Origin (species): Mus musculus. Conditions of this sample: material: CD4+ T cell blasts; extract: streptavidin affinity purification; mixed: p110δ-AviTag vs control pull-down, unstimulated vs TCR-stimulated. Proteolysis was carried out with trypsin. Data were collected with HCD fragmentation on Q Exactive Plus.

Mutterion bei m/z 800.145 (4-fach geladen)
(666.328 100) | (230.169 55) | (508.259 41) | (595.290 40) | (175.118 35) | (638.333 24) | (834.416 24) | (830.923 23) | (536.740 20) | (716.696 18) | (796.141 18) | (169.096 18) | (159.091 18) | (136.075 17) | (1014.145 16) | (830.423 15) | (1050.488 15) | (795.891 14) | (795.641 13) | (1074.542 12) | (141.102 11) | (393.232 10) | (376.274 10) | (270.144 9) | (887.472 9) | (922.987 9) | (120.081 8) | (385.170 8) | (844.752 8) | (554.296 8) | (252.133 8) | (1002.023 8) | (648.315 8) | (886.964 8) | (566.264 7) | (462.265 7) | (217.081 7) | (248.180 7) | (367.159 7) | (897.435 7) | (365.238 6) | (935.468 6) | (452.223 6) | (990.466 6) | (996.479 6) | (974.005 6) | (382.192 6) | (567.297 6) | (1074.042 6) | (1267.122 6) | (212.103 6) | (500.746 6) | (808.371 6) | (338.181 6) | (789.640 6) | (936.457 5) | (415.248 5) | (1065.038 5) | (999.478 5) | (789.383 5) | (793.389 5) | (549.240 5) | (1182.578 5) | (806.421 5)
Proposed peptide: no confident match
Measured neutral mass: 3196.551 Da